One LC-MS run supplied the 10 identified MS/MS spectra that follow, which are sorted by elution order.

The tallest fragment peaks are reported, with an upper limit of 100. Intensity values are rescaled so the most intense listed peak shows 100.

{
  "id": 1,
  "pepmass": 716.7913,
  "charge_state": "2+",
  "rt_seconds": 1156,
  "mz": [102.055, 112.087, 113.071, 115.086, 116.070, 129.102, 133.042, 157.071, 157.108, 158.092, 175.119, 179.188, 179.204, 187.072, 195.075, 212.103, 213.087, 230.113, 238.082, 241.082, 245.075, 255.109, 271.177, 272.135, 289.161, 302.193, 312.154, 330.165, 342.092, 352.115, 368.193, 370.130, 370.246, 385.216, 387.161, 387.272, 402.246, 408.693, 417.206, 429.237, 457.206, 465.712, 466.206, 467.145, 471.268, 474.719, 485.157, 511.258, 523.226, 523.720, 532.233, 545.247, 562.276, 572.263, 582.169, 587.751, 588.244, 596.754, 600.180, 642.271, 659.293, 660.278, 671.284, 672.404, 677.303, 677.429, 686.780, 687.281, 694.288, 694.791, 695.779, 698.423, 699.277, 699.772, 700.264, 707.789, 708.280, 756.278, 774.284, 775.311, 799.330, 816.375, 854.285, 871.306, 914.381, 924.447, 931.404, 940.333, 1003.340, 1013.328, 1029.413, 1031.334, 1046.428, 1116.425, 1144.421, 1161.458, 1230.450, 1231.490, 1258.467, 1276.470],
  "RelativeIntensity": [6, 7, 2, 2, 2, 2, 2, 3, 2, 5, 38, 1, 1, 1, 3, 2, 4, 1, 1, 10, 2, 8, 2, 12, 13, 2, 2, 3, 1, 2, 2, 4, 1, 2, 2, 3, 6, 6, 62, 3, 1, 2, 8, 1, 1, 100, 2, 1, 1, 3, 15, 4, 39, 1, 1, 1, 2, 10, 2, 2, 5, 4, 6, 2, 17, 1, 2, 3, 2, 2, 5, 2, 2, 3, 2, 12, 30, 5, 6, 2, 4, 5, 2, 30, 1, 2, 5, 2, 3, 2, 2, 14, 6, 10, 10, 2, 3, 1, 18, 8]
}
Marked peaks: 175.119 [y1 +R] | 289.161 [y2 +N] | 402.246 [y3 +I] | 562.276 [y4 +C[+57.0215]] | 677.303 [y5 +D] | 417.206 [y6(2+) +R] | 474.719 [y7(2+) +D] | 532.233 [y8(2+) +D] | 596.754 [y9(2+) +E] | 241.082 [b2 +[-17.0265]-QE] | 600.180 [b5 +EDD] | 756.278 [b6 +R] | 871.306 [b7 +D] | 1031.334 [b8 +C[+57.0215]] | 1144.421 [b9 +I] | 1258.467 [b10 +N] | 157.108 [y1-H2O] | 158.092 [y1-NH3] | 272.135 [y2-NH3] | 385.216 [y3-NH3] | 545.247 [y4-NH3] | 659.293 [y5-H2O] | 660.278 [y5-NH3] | 816.375 [y6-NH3] | 408.693 [y6-NH3(2+)] | 931.404 [y7-NH3] | 465.712 [y7-H2O(2+)] | 466.206 [y7-NH3(2+)] | 1046.428 [y8-NH3] | 523.226 [y8-H2O(2+)] | 523.720 [y8-NH3(2+)] | 587.751 [y9-H2O(2+)] | 588.244 [y9-NH3(2+)] | 352.115 [b3-H2O] | 467.145 [b4-H2O] | 582.169 [b5-H2O] | 854.285 [b7-NH3] | 1013.328 [b8-H2O] | 213.087 [a2] | 1003.340 [a8] | 1116.425 [a9] | 707.789 [prec-H2O(2+)] | 708.280 [prec-NH3(2+)] | 245.075 [internal-ED] | 387.161 [internal-DDR] | 102.055 [imm(E)] | 112.087 [imm(R-NH3)] | 133.042 [imm(C(cam))]
Ranked matches:
  [-17.0265]-QEEDDRDC[+57.0215]INR	confident
Modifications: cyclisation to pyroglutamate on the N-terminus and carbamidomethylation on C8
Error: -0.3 ppm
Cleavages seen: 9 of 10
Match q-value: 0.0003
Order not fixed by the main ion series: Q1-E2

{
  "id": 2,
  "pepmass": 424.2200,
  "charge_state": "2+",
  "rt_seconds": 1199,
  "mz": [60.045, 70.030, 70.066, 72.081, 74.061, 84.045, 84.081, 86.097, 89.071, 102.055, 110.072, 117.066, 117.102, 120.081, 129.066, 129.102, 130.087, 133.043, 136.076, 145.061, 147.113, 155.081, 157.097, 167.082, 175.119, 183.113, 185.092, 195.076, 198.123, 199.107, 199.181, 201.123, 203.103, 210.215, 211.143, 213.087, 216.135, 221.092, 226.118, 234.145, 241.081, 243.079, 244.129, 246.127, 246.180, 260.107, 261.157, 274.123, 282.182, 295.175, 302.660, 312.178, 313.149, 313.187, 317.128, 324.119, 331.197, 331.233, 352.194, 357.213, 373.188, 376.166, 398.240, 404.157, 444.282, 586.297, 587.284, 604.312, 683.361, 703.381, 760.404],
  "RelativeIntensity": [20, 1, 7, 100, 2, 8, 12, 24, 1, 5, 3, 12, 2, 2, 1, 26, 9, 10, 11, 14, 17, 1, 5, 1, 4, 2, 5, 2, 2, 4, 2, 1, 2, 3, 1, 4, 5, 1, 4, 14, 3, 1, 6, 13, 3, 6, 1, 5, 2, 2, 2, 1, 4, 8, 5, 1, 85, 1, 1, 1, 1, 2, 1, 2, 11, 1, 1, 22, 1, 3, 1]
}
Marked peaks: 147.113 [y1 +K] | 234.145 [y2 +S] | 331.197 [y3 +P] | 444.282 [y4 +I] | 604.312 [y5 +C[+57.0215]] | 302.660 [y5(2+)] | 703.381 [y6 +V] | 352.194 [y6(2+)] | 760.404 [y7 +G] | 145.061 [b2 +SG] | 244.129 [b3 +V] | 404.157 [b4 +C[+57.0215]] | 129.102 [y1-H2O] | 130.087 [y1-NH3] | 313.187 [y3-H2O] | 586.297 [y5-H2O] | 587.284 [y5-NH3] | 226.118 [b3-H2O] | 60.045 [a1] | 117.066 [a2] | 216.135 [a3] | 376.166 [a4] | 157.097 [internal-GV] | 167.082 [internal-PS-H2O] | 185.092 [internal-PS] | 211.143 [internal-IP] | 246.127 [internal-C[+57.0215]I-CO] | 260.107 [internal-VC[+57.0215]] | 274.123 [internal-C[+57.0215]I] | 317.128 [internal-GVC[+57.0215]] | 373.188 [internal-VC[+57.0215]I] | 70.066 [imm(P)] | 72.081 [imm(V)] | 84.081 [imm(K-NH3)] | 86.097 [imm(L/I)] | 133.043 [imm(C(cam))]
Ranked matches:
  SGVC[+57.0215]IPSK	confident
Modifications: carbamidomethylation on C4
Error: -1.8 ppm
Cleavages seen: 7 of 7
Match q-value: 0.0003
Order not fixed by the main ion series: none

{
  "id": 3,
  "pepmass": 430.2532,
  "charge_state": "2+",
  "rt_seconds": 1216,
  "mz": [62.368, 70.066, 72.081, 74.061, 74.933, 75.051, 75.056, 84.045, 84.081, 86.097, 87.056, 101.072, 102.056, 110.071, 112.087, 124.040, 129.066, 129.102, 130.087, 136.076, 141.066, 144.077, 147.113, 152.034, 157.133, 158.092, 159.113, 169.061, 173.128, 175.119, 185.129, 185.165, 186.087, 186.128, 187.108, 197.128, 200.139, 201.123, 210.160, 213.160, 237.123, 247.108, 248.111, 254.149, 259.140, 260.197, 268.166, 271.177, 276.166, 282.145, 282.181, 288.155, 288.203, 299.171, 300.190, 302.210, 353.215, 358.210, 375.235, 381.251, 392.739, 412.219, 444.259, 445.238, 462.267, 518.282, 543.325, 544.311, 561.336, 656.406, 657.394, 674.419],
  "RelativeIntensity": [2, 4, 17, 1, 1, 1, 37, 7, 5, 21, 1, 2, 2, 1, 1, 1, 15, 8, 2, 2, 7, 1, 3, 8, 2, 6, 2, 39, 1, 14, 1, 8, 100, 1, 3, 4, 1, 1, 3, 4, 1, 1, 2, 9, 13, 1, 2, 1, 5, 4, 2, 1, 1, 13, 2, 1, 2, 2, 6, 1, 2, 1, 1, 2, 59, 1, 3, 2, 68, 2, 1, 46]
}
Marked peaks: 175.119 [y1 +R] | 276.166 [y2 +T] | 375.235 [y3 +V] | 462.267 [y4 +S] | 561.336 [y5 +V] | 674.419 [y6 +I] | 186.087 [b2 +GQ] | 299.171 [b3 +I] | 259.140 [y2-NH3] | 358.210 [y3-NH3] | 444.259 [y4-H2O] | 445.238 [y4-NH3] | 543.325 [y5-H2O] | 544.311 [y5-NH3] | 656.406 [y6-H2O] | 657.394 [y6-NH3] | 392.739 [y7-H2O(2+)] | 169.061 [b2-NH3] | 282.145 [b3-NH3] | 158.092 [a2] | 271.177 [a3] | 159.113 [internal-VS-CO] | 173.128 [internal-VT-CO] | 185.165 [internal-IV-CO] | 187.108 [internal-VS] | 201.123 [internal-VT] | 213.160 [internal-IV] | 282.181 [internal-IVS-H2O] | 288.155 [internal-SVT] | 300.190 [internal-IVS] | 72.081 [imm(V)] | 74.061 [imm(T)] | 84.045 [imm(Q-NH3)] | 86.097 [imm(L/I)] | 101.072 [imm(Q)] | 112.087 [imm(R-NH3)]
Ranked matches:
  GQIVSVTR	confident
Modifications: none
Error: -0.5 ppm
Cleavages seen: 6 of 7
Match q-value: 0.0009
Order not fixed by the main ion series: G1-Q2

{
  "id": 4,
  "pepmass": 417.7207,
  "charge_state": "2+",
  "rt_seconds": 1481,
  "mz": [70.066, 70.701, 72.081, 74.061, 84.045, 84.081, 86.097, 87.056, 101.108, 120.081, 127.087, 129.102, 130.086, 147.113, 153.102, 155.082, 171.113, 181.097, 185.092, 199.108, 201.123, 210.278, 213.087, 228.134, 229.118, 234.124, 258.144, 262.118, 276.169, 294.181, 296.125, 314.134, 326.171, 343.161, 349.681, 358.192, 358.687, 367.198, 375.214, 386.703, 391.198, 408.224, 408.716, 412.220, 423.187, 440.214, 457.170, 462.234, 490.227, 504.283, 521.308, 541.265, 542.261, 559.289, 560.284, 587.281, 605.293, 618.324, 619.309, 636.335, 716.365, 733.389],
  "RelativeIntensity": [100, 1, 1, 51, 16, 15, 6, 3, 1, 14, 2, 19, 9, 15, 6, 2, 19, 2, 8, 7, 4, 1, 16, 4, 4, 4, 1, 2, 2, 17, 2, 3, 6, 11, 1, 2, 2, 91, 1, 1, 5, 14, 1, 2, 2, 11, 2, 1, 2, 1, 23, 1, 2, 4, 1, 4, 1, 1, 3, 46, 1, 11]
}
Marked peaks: 147.113 [y1 +K] | 294.181 [y2 +F] | 408.224 [y3 +N] | 521.308 [y4 +L] | 636.335 [y5 +D] | 733.389 [y6 +P] | 367.198 [y6(2+)] | 199.108 [b2 +TP] | 314.134 [b3 +D] | 541.265 [b5 +LN] | 129.102 [y1-H2O] | 130.086 [y1-NH3] | 276.169 [y2-H2O] | 391.198 [y3-NH3] | 504.283 [y4-NH3] | 618.324 [y5-H2O] | 619.309 [y5-NH3] | 716.365 [y6-NH3] | 358.192 [y6-H2O(2+)] | 358.687 [y6-NH3(2+)] | 181.097 [b2-H2O] | 296.125 [b3-H2O] | 74.061 [a1] | 171.113 [a2] | 408.716 [prec-H2O(2+)] | 185.092 [internal-PD-CO] | 201.123 [internal-DL-CO] | 213.087 [internal-PD] | 228.134 [internal-LN] | 229.118 [internal-DL] | 234.124 [internal-NF-CO] | 262.118 [internal-NF] | 326.171 [internal-PDL] | 343.161 [internal-DLN] | 440.214 [internal-PDLN] | 490.227 [internal-DLNF] | 587.281 [internal-PDLNF] | 70.066 [imm(P)] | 84.081 [imm(K-NH3)] | 86.097 [imm(L/I)] | 87.056 [imm(N)] | 101.108 [imm(K)] | 120.081 [imm(F)]
Ranked matches:
  TPDLNFK	confident
Modifications: none
Error: -1.8 ppm
Cleavages seen: 6 of 6
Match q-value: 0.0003
Order not fixed by the main ion series: none

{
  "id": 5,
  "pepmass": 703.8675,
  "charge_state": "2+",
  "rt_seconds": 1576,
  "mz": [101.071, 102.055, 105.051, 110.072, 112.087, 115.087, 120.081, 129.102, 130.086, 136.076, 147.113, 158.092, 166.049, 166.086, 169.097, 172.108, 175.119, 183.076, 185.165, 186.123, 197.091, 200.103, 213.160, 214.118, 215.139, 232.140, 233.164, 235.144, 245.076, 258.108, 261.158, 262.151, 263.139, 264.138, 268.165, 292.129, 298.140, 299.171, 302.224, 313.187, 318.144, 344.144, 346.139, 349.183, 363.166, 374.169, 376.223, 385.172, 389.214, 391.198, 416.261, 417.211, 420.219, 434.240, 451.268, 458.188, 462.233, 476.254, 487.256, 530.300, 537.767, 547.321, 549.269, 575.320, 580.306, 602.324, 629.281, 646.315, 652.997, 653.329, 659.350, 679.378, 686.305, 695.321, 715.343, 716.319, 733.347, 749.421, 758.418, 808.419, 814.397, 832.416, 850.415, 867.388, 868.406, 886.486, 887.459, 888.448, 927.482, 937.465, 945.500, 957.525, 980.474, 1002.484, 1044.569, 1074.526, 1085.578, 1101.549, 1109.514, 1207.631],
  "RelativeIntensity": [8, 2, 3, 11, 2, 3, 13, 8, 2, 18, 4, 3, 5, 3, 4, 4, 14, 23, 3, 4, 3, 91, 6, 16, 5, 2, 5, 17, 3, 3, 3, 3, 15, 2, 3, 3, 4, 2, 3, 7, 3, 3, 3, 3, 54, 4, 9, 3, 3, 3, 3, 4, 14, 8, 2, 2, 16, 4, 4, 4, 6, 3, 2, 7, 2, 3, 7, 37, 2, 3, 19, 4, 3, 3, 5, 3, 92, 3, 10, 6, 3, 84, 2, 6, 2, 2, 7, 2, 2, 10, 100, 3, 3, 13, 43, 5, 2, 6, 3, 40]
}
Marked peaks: 175.119 [y1 +R] | 262.151 [y2 +S] | 349.183 [y3 +S] | 420.219 [y4 +A] | 646.315 [y6 +PE] | 733.347 [y7 +S] | 832.416 [y8 +V] | 945.500 [y9 +L] | 1044.569 [y10 +V] | 1207.631 [y11 +Y] | 200.103 [b2 +AQ] | 363.166 [b3 +Y] | 462.233 [b4 +V] | 575.320 [b5 +L] | 158.092 [y1-NH3] | 715.343 [y7-H2O] | 716.319 [y7-NH3] | 814.397 [y8-H2O] | 927.482 [y9-H2O] | 659.350 [y12-H2O(2+)] | 183.076 [b2-NH3] | 346.139 [b3-NH3] | 172.108 [a2] | 434.240 [a4] | 547.321 [a5] | 185.165 [internal-VL-CO] | 213.160 [internal-VL] | 235.144 [internal-YV-CO] | 263.139 [internal-YV] | 292.129 [internal-QY] | 298.140 [internal-PEA] | 376.223 [internal-YVL] | 385.172 [internal-SPEA] | 391.198 [internal-QYV] | 101.071 [imm(Q)] | 102.055 [imm(E)] | 112.087 [imm(R-NH3)] | 136.076 [imm(Y)]
Ranked matches:
  AQYVLVSPEASSR	confident
Modifications: none
Error: +0.2 ppm
Cleavages seen: 10 of 12
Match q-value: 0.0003
Order not fixed by the main ion series: A1-Q2, P8-E9

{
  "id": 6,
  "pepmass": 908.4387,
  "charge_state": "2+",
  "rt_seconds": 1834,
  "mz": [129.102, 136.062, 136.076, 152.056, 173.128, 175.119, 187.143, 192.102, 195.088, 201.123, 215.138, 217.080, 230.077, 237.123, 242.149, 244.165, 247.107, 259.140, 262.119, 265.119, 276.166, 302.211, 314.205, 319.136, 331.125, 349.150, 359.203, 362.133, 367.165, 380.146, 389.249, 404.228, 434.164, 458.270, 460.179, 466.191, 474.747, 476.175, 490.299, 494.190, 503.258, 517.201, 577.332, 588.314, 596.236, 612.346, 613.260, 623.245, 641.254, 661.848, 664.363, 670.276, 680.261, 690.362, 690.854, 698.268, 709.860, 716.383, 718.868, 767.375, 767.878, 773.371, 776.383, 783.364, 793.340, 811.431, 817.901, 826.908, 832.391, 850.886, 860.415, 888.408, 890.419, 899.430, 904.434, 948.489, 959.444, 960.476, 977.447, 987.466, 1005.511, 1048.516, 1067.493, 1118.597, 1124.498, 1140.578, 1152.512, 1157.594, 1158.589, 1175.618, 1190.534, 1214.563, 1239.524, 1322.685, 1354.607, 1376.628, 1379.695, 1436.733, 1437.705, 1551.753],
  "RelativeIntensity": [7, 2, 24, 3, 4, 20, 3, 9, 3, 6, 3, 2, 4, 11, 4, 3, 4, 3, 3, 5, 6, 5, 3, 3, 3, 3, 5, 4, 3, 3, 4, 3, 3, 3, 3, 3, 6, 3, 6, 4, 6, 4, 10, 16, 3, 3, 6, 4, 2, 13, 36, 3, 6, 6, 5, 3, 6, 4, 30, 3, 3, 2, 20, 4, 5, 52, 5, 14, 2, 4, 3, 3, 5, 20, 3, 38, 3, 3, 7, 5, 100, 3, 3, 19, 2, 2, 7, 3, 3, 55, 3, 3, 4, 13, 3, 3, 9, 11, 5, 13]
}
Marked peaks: 175.119 [y1 +R] | 276.166 [y2 +T] | 389.249 [y3 +L] | 490.299 [y4 +T] | 577.332 [y5 +S] | 664.363 [y6 +S] | 811.431 [y7 +F] | 948.489 [y8 +H] | 474.747 [y8(2+)] | 1005.511 [y9 +G] | 503.258 [y9(2+)] | 1118.597 [y10 +L] | 1175.618 [y11 +G] | 588.314 [y11(2+)] | 1322.685 [y12 +F] | 661.848 [y12(2+)] | 1379.695 [y13 +G] | 690.362 [y13(2+)] | 1436.733 [y14 +G] | 718.868 [y14(2+)] | 1551.753 [y15 +D] | 776.383 [y15(2+)] | 826.908 [y16(2+) +T] | 265.119 [b2 +YT] | 380.146 [b3 +D] | 494.190 [b5 +GG] | 641.254 [b6 +F] | 698.268 [b7 +G] | 1152.512 [b11] | 259.140 [y2-NH3] | 1157.594 [y11-H2O] | 1158.589 [y11-NH3] | 709.860 [y14-H2O(2+)] | 767.375 [y15-H2O(2+)] | 767.878 [y15-NH3(2+)] | 817.901 [y16-H2O(2+)] | 247.107 [b2-H2O] | 362.133 [b3-H2O] | 476.175 [b5-H2O] | 623.245 [b6-H2O] | 680.261 [b7-H2O] | 793.340 [b8-H2O] | 237.123 [a2] | 466.191 [a5] | 613.260 [a6] | 899.430 [prec-H2O(2+)] | 187.143 [internal-TL-CO] | 195.088 [internal-GH] | 215.138 [internal-TL] | 217.080 [internal-TD] | 230.077 [internal-DGG] | 262.119 [internal-GGF] | 331.125 [internal-TDGG] | 136.076 [imm(Y)]
Ranked matches:
  YTDGGFGLGHFSSTLTR	confident
Modifications: none
Error: +2.2 ppm
Cleavages seen: 16 of 16
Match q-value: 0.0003
Order not fixed by the main ion series: none

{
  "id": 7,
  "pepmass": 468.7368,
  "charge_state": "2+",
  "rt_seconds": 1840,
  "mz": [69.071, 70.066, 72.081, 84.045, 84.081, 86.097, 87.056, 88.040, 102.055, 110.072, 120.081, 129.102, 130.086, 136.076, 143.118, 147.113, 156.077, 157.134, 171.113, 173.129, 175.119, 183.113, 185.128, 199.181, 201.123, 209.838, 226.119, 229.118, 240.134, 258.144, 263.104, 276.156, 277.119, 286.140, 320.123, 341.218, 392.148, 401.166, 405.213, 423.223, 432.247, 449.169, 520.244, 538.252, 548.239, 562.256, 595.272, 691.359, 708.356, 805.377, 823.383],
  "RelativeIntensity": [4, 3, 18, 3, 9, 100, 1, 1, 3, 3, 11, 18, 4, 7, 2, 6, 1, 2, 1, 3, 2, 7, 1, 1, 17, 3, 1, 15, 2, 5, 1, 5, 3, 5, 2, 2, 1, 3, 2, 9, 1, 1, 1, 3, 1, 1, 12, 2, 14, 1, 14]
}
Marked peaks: 147.113 [y1 +K] | 276.156 [y2 +E] | 423.223 [y3 +F] | 538.252 [y4 +D] | 595.272 [y5 +G] | 708.356 [y6 +L] | 823.383 [y7 +D] | 229.118 [b2 +ID] | 129.102 [y1-H2O] | 130.086 [y1-NH3] | 258.144 [y2-H2O] | 405.213 [y3-H2O] | 520.244 [y4-H2O] | 805.377 [y7-H2O] | 201.123 [a2] | 143.118 [internal-LG-CO] | 171.113 [internal-LG] | 263.104 [internal-DF] | 277.119 [internal-FE] | 286.140 [internal-DLG] | 320.123 [internal-GDF] | 392.148 [internal-DFE] | 401.166 [internal-DLGD] | 449.169 [internal-GDFE] | 84.045 [imm(E-H2O)] | 84.081 [imm(K-NH3)] | 86.097 [imm(L/I)] | 88.040 [imm(D)] | 102.055 [imm(E)] | 120.081 [imm(F)]
Ranked matches:
  IDLGDFEK	confident
Modifications: none
Error: -1.0 ppm
Cleavages seen: 7 of 7
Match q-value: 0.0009
Order not fixed by the main ion series: none

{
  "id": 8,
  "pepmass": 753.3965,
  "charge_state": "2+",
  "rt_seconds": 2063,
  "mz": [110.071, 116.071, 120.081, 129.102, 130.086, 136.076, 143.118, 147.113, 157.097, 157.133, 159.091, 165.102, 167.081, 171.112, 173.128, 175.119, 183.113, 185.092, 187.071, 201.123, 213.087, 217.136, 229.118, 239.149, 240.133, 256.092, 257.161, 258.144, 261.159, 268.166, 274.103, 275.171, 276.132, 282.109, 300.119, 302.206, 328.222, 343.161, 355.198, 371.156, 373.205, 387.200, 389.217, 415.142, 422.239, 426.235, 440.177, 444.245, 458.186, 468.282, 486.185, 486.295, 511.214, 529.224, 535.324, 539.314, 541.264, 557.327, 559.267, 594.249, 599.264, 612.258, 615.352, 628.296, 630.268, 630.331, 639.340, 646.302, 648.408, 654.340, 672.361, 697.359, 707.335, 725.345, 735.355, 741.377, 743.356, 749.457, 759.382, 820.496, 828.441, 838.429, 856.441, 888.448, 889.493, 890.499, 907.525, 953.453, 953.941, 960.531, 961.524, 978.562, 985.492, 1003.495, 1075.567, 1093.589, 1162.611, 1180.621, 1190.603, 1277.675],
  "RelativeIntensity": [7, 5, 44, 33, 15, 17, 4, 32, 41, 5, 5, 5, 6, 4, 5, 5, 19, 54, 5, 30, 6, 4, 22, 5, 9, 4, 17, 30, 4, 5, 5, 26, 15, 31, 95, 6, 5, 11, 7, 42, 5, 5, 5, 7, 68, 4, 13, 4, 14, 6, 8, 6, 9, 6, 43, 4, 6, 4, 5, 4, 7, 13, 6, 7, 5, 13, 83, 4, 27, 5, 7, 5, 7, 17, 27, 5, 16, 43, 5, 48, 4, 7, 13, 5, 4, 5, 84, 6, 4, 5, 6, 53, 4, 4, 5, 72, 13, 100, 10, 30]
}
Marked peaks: 147.113 [y1 +K] | 275.171 [y2 +Q] | 422.239 [y3 +F] | 535.324 [y4 +L] | 648.408 [y5 +L] | 749.457 [y6 +T] | 820.496 [y7 +A] | 907.525 [y8 +S] | 978.562 [y9 +A] | 1093.589 [y10 +D] | 1180.621 [y11 +S] | 1277.675 [y12 +P] | 639.340 [y12(2+)] | 229.118 [b2 +LD] | 599.264 [b6] | 129.102 [y1-H2O] | 130.086 [y1-NH3] | 257.161 [y2-H2O] | 258.144 [y2-NH3] | 890.499 [y8-NH3] | 1162.611 [y11-H2O] | 630.331 [y12-H2O(2+)] | 953.453 [b10-H2O] | 201.123 [a2] | 157.097 [internal-PS-CO] | 167.081 [internal-PS-H2O] | 185.092 [internal-PS] | 187.071 [internal-DA] | 213.087 [internal-DP] | 256.092 [internal-SDA-H2O] | 261.159 [internal-LF] | 274.103 [internal-SDA] | 282.109 [internal-DPS-H2O] | 300.119 [internal-DPS] | 328.222 [internal-TLL] | 371.156 [internal-PSDA] | 389.217 [internal-LFQ] | 458.186 [internal-PSDAS] | 529.224 [internal-PSDASA] | 120.081 [imm(F)]
Ranked matches:
  LDPSDASATLLFQK	confident
Modifications: none
Error: +0.7 ppm
Cleavages seen: 12 of 13
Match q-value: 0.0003
Order not fixed by the main ion series: L1-D2

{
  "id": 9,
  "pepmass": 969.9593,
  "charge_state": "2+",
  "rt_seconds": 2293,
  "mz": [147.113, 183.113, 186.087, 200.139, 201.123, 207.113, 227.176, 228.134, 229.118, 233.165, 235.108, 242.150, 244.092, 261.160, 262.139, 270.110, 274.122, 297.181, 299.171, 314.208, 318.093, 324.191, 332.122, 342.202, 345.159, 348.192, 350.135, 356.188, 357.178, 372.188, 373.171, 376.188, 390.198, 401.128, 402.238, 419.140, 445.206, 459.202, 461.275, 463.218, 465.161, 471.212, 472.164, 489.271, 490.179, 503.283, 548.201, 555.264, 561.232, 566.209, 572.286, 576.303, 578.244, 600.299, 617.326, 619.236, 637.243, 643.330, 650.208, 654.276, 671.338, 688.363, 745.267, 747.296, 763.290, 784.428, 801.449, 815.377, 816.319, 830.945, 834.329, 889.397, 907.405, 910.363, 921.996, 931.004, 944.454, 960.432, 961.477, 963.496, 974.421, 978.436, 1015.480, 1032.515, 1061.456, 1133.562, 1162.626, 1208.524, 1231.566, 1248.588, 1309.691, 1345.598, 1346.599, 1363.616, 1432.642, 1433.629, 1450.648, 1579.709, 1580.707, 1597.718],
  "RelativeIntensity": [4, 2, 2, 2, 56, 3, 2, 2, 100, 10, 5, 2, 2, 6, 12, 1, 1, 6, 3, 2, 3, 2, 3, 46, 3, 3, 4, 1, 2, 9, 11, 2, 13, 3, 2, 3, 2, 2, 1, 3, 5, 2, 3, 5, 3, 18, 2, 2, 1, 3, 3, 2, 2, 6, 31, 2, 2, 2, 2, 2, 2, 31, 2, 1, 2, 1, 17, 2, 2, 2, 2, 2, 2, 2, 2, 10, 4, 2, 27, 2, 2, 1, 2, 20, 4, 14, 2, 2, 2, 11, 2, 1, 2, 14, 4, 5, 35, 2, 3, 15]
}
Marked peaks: 147.113 [y1 +K] | 262.139 [y2 +D] | 390.198 [y3 +Q] | 503.283 [y4 +L] | 617.326 [y5 +N] | 688.363 [y6 +A] | 801.449 [y7 +L] | 961.477 [y8 +C[+57.0215]] | 1032.515 [y9 +A] | 1133.562 [y10 +T] | 1248.588 [y11 +D] | 1363.616 [y12 +D] | 1450.648 [y13 +S] | 1597.718 [y14 +F] | 229.118 [b2 +DL] | 342.202 [b3 +L] | 489.271 [b4 +F] | 576.303 [b5 +S] | 907.405 [b8 +DDT] | 978.436 [b9 +A] | 372.188 [y3-H2O] | 373.171 [y3-NH3] | 600.299 [y5-NH3] | 671.338 [y6-NH3] | 784.428 [y7-NH3] | 944.454 [y8-NH3] | 1015.480 [y9-NH3] | 1231.566 [y11-NH3] | 1345.598 [y12-H2O] | 1346.599 [y12-NH3] | 1432.642 [y13-H2O] | 1433.629 [y13-NH3] | 1579.709 [y14-H2O] | 324.191 [b3-H2O] | 889.397 [b8-H2O] | 960.432 [b9-H2O] | 201.123 [a2] | 314.208 [a3] | 461.275 [a4] | 186.087 [internal-AN] | 200.139 [internal-NL-CO] | 207.113 [internal-FS-CO] | 227.176 [internal-LL] | 228.134 [internal-NL] | 233.165 [internal-LF-CO] | 235.108 [internal-FS] | 242.150 [internal-LQ] | 244.092 [internal-QD] | 261.160 [internal-LF] | 274.122 [internal-C[+57.0215]L] | 299.171 [internal-LAN] | 318.093 [internal-SDD] | 332.122 [internal-FSD-H2O] | 345.159 [internal-AC[+57.0215]L] | 348.192 [internal-LFS] | 350.135 [internal-FSD] | 357.178 [internal-LQD] | 419.140 [internal-SDDT] | 459.202 [internal-C[+57.0215]LAN] | 463.218 [internal-LFSD] | 465.161 [internal-FSDD] | 1580.707 [y14-H2O isotope]
Ranked matches:
  DLLFSDDTAC[+57.0215]LANLQDK	confident
Modifications: carbamidomethylation on C10
Error: -0.0 ppm
Cleavages seen: 15 of 16
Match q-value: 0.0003
Order not fixed by the main ion series: D1-L2

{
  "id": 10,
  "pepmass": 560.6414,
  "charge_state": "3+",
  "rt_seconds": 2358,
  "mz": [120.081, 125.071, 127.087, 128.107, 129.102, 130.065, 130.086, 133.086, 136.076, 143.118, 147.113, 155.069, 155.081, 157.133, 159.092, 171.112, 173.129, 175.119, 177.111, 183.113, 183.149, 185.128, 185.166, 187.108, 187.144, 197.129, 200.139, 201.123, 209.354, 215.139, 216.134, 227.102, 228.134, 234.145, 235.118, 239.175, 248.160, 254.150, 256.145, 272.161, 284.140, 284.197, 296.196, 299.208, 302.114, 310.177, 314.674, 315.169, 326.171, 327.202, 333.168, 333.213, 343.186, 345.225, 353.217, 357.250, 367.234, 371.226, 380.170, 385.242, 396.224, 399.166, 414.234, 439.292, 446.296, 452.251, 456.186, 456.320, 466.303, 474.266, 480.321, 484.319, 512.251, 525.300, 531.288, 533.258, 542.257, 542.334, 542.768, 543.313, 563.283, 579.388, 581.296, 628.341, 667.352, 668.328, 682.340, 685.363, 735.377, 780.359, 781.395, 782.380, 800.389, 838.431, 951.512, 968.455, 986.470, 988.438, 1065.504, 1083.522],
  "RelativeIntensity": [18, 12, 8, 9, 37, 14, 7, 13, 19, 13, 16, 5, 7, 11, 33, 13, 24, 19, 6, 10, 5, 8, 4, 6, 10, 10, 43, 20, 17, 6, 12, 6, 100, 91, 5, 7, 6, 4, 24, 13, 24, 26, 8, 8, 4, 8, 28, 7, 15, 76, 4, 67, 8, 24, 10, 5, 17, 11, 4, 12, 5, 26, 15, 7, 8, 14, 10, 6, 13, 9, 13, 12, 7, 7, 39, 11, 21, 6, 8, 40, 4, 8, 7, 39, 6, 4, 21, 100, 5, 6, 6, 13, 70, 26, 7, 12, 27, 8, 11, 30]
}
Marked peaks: 175.119 [y1 +R] | 345.225 [y3 +GL] | 474.266 [y4 +E] | 531.288 [y5 +G] | 628.341 [y6 +P] | 314.674 [y6(2+)] | 685.363 [y7 +G] | 343.186 [y7(2+)] | 800.389 [y8 +D] | 986.470 [y9 +W] | 1083.522 [y10 +P] | 201.123 [b2 +VT] | 371.226 [b4 +IG] | 667.352 [y7-H2O] | 782.380 [y8-H2O] | 968.455 [y9-H2O] | 1065.504 [y10-H2O] | 533.258 [y10-H2O(2+)] | 183.113 [b2-H2O] | 296.196 [b3-H2O] | 353.217 [b4-H2O] | 466.303 [b5-H2O] | 579.388 [b6-H2O] | 173.129 [a2] | 254.150 [internal-TIG-H2O] | 272.161 [internal-TIG] | 284.197 [internal-IGL] | 385.242 [internal-TIGL] | 399.166 [internal-PWD] | 456.186 [internal-PWDG] | 512.251 [internal-LPWD] | 159.092 [imm(W)]
Ranked matches:
  VTIGLLPWDGPGEGLR	confident
Modifications: none
Error: -1.1 ppm
Cleavages seen: 11 of 15
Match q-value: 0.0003
Order not fixed by the main ion series: V1-T2, I3-G4, G14-L15

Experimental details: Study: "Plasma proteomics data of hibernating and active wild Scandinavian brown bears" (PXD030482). Material from Ursus arctos arctos was analysed. Protein digestion was performed with trypsin. The fragmentation method was HCD, and the measurements were made on Q Exactive HF.